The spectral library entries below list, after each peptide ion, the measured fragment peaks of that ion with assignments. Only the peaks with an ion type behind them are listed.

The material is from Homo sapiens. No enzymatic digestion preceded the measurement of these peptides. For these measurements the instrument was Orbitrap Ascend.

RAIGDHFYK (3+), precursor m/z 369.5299
[110.071,43] = immonium H, [120.081,48] = immonium F, [129.102,38] = y1-H2O, [130.086,22] = y1-NH3, [136.076,18] = immonium Y, [147.113,15] = y1,
[228.146,14] = b2, [310.177,11] = y2, [398.251,13] = b4, [457.244,14] = y3, [513.279,79] = b5, [594.308,17] = y4,
[622.342,26] = a6, [632.326,13] = b6-H2O, [650.338,100] = b6, [797.406,14] = b7, [1106.573,40] = prec
Confidence in the match: 99%

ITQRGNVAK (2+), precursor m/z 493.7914
[129.102,5] = y1-H2O, [130.086,4] = y1-NH3, [147.113,4] = y1, [187.144,1] = a2, [218.150,4] = y2, [485.280,1] = prec-NH3²⁺,
[670.364,6] = b6, [741.439,14] = a7, [769.433,12] = b7, [772.443,3] = y7, [812.476,5] = a8, [840.469,15] = b8,
[873.490,9] = y8, [986.575,100] = prec
Confidence in the match: 99%

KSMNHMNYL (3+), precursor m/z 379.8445
[110.071,35] = immonium H, [132.102,21] = y1, [136.076,100] = immonium Y, [299.643,16] = b5²⁺, [365.164,12] = b6²⁺, [383.150,15] = internal-MNH,
[422.185,15] = b7²⁺, [581.252,16] = b5-NH3, [598.280,32] = b5, [826.337,50] = b7-NH3, [843.360,16] = b7
Confidence in the match: 99%

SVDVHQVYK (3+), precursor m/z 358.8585
[110.071,32] = immonium H, [129.102,40] = y1-H2O, [130.086,30] = y1-NH3, [136.076,28] = immonium Y, [147.113,19] = y1, [159.113,100] = a2,
[187.108,38] = b2, [310.176,15] = y2, [352.162,15] = internal-DVH, [365.193,10] = internal-VHQ, [387.221,11] = y6²⁺, [480.220,25] = internal-DVHQ,
[537.304,11] = y4, [674.363,89] = y5, [888.458,35] = y7
Confidence in the match: 99%

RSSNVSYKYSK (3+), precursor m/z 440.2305
[129.102,72] = y1-H2O, [130.086,19] = y1-NH3, [136.076,25] = immonium Y, [147.113,13] = y1, [159.113,9] = internal-VS-CO, [187.109,4] = internal-VS,
[216.135,4] = y2-H2O, [223.108,10] = internal-SY-CO, [234.145,15] = y2, [251.103,4] = internal-SY, [292.166,7] = internal-YK, [303.177,4] = a3,
[313.162,4] = b3-H2O, [331.174,15] = b3, [379.199,9] = y3-H2O, [397.209,27] = y3, [417.222,15] = a4, [428.188,5] = b4-NH3,
[445.216,100] = b4
Confidence in the match: 99%